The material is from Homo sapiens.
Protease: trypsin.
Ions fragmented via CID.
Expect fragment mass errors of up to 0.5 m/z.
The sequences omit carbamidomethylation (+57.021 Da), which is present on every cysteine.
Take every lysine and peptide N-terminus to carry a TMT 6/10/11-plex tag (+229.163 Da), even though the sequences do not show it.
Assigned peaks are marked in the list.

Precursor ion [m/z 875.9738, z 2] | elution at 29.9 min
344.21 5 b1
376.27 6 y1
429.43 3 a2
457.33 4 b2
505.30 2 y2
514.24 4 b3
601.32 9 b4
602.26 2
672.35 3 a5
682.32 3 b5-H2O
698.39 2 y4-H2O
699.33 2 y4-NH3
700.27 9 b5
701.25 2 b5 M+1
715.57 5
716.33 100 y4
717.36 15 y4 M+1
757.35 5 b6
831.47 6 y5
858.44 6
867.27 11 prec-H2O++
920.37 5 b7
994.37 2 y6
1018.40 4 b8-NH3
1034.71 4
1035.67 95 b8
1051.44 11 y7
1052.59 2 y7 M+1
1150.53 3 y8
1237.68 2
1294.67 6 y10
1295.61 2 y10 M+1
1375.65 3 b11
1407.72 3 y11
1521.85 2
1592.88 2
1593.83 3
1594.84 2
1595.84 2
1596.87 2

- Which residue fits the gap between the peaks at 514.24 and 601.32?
  The residue matching the gap of 87.08 is serine (S), residue mass 87.03.

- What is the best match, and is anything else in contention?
  NLGSVGYDPNEK
Probability correct: 0.99

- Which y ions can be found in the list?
  y1, y2, y4, y5, y6, y7, y8, y10 and y11.

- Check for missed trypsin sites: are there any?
  Count: 0.

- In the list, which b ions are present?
  b1, b2, b3, b4, b5, b6, b7, b8 and b11.